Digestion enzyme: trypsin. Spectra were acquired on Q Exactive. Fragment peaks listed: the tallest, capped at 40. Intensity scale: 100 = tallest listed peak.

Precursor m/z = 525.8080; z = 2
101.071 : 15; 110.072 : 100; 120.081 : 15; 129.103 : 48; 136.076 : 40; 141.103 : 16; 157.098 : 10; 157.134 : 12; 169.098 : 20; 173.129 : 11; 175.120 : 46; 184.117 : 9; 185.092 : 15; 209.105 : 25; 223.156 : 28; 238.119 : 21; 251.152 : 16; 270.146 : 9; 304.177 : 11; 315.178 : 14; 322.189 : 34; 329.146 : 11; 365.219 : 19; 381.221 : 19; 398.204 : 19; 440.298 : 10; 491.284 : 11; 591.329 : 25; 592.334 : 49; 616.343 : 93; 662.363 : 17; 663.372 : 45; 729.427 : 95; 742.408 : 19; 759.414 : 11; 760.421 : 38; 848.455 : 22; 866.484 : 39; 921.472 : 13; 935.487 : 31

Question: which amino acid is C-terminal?
Arginine, symbol R.

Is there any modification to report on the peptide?
No, none to report.

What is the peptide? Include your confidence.
LAHIAEQIR, probability 95%

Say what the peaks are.
101.071 -> imm Q; 110.072 -> imm H; 157.134 -> a2; 175.120 -> y1; 209.105 -> internal-AH; 223.156 -> internal-HI-CO; 251.152 -> internal-HI; 304.177 -> b3-H2O; 322.189 -> b3; 329.146 -> internal-AEQ; 365.219 -> y6++; 616.343 -> y5; 729.427 -> y6; 866.484 -> y7

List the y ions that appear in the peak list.
y1, y5, y6 and y7.

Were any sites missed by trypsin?
The peptide contains none.

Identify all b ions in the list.
b3.